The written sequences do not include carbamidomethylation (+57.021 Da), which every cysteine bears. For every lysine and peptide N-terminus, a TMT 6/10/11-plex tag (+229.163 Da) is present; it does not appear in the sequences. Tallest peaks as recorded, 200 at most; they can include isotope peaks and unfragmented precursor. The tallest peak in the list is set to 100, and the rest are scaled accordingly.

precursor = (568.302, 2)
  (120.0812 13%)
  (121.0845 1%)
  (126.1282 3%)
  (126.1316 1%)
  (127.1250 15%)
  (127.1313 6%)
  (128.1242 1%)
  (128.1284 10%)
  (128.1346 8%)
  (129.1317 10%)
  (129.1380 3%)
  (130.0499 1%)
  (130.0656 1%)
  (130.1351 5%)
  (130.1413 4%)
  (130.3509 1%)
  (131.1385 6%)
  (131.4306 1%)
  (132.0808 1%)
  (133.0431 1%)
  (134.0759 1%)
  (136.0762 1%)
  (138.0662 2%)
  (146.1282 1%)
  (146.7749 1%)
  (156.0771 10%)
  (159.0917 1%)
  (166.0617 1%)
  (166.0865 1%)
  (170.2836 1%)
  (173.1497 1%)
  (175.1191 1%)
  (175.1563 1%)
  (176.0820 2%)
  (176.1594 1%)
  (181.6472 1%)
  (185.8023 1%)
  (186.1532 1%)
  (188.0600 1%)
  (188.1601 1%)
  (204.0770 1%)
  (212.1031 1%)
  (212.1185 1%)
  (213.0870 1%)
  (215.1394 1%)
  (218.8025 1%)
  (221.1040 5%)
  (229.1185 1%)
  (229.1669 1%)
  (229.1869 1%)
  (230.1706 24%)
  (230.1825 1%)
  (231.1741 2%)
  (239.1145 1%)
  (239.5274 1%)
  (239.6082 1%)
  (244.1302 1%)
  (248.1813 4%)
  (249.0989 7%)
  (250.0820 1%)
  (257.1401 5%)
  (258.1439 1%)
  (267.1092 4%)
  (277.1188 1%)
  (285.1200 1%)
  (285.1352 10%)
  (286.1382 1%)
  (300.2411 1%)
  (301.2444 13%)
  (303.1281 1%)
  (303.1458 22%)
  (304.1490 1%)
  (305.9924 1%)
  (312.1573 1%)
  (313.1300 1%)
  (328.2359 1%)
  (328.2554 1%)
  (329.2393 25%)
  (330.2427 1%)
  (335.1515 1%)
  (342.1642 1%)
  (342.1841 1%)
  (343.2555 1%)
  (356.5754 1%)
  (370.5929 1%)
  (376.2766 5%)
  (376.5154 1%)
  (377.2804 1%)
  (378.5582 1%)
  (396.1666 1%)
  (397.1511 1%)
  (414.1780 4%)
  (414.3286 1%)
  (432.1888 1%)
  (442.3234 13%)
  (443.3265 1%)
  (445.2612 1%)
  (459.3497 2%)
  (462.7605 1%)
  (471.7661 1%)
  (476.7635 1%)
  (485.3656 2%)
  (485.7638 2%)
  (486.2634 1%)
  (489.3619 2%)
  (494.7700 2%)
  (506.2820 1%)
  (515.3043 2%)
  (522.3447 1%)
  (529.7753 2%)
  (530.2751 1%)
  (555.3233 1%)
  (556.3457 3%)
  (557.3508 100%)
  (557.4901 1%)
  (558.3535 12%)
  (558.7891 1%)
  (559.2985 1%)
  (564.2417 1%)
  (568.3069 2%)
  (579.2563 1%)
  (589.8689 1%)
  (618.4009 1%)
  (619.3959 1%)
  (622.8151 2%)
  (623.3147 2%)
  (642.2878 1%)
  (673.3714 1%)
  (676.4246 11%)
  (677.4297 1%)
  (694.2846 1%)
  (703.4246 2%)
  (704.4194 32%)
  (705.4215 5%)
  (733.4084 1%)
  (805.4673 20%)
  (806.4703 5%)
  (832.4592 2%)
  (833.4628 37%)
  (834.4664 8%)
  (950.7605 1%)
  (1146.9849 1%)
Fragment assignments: 166.0865 (y1), 303.1458 (y2), 432.1888 (y3), 579.2563 (y4), 694.2846 (y5), 329.2393 (b1), 442.3234 (b2), 557.3508 (b3), 704.4194 (b4), 833.4628 (b5), 485.7638 (b6^2+), 285.1352 (y2-H2O), 414.1780 (y3-H2O), 476.7635 (b6-H2O^2+), 301.2444 (a1), 414.3286 (a2), 676.4246 (a4), 805.4673 (a5), 559.2985 (prec-H2O^2+), 568.3069 (prec^2+), 229.1185 (int(LD)), 239.1145 (int(EH-CO)), 249.0989 (int(EH-H2O)), 267.1092 (int(EH)), 277.1188 (int(FE)), 120.0812 (immonium F), 230.1706 (intact tag), 126.1282 (reporter), 126.1316 (reporter), 127.1250 (reporter), 127.1313 (reporter), 128.1242 (reporter), 128.1284 (reporter), 128.1346 (reporter), 129.1317 (reporter), 129.1380 (reporter), 130.1351 (reporter), 130.1413 (reporter), 131.1385 (reporter), 121.0845 (immonium F iso1), 231.1741 (intact tag iso1), 286.1382 (y2-H2O iso1), 304.1490 (y2 iso1), 330.2427 (b1 iso1), 443.3265 (b2 iso1), 486.2634 (b6^2+ iso1), 558.3535 (b3 iso1), 677.4297 (a4 iso1), 705.4215 (b4 iso1), 806.4703 (a5 iso1), 834.4664 (b5 iso1)
Matches:
1. VLDFEHF [confident, 99%]
Mods: only the fixed ones
Molecular formula: C52[13C]4H79N10[15N]O14
Backbone bonds with an ion: 6 of 6
Protein's organism: Homo sapiens
Cleavage: one end was not made by the enzyme
Residues whose order the peaks leave open: none

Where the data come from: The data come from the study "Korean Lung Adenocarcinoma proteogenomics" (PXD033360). The biological source of the sample is Homo sapiens. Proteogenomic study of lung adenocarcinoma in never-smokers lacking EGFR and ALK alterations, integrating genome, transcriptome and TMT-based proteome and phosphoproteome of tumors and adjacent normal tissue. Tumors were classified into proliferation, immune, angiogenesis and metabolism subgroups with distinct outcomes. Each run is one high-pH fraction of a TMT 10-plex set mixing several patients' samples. The sample: material: lung tissue; clinical group: never-smoker lung adenocarcinoma without EGFR or ALK alteration; extract: tryptic peptides, high-pH reversed-phase fraction, global proteome; fraction: 15. The sample was digested using trypsin. Which instrument and fragmentation? Q Exactive and HCD.